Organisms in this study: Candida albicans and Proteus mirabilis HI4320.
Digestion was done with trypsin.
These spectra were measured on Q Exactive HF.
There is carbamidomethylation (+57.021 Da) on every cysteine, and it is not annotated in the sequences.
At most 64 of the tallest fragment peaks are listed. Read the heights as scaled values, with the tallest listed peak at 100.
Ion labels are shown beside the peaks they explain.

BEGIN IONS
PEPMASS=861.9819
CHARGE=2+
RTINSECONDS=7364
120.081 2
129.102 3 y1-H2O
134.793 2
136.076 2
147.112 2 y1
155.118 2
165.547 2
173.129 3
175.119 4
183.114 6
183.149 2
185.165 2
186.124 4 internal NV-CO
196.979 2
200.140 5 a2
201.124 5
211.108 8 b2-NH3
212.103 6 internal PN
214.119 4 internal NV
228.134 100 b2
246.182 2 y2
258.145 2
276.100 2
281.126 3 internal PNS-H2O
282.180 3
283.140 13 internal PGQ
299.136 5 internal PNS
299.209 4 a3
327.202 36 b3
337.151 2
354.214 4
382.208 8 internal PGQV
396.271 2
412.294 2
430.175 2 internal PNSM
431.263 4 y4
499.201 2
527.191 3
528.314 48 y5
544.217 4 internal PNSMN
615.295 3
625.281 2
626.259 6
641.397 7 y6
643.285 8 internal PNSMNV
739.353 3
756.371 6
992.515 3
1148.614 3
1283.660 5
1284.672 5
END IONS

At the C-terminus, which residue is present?
Lysine [K].

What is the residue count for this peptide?
It contains 16 residues.

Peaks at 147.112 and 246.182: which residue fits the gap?
The step is 99.070; valine (V) has residue mass 99.068 and matches it.

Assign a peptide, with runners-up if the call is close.
LNVIPNSMNVIPGQVK 0.99

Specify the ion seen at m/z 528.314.
Peak m/z 528.314 -> y5: the last 5 residues (PGQVK), charge 1+.